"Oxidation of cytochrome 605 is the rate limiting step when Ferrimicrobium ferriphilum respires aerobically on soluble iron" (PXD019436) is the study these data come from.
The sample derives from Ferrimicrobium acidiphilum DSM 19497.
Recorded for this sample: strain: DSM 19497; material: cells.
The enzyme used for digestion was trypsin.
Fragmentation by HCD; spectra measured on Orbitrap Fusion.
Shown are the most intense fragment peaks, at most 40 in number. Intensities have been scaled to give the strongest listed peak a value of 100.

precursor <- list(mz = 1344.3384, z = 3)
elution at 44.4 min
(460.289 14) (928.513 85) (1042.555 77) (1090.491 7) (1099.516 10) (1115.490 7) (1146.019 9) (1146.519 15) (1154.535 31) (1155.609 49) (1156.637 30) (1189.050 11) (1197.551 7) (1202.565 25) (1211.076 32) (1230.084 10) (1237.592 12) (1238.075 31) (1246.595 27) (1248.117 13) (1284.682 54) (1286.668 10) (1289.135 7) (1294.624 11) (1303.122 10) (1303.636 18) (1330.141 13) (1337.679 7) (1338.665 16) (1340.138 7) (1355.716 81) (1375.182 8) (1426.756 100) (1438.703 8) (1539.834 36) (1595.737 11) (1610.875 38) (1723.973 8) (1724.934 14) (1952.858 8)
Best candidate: VEQSLASIWHGEEENDQLNQLAIAAELNPEEISVVR (90%)
Modifications: none
Formula: C174H276N48O62
Error: +0.3 ppm
Cleavages seen: 13 of 35
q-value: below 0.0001
Peaks accounted for: 1426.756 [y13], 928.513 [y8], 1355.716 [y12], 1042.555 [y9], 1284.682 [y11], 1610.875 [y15], 1539.834 [y14], 1211.076 [b21^2+], 1154.535 [b20^2+], 1238.075 [b22-17^2+], 1246.595 [b22^2+], 1202.565 [b21-17^2+], 1338.665 [b24^2+], 1146.519 [b20-17^2+ isotope], 460.289 [y4], 1330.141 [b24-17^2+], 1237.592 [b22-18^2+], 1595.737 [b14], 1294.624 [b23-17^2+], 1303.122 [b23^2+], 1146.019 [b20-17^2+], 1723.973 [y16], 1952.858 [b17], 1438.703 [b26^2+], 1090.491 [b19^2+]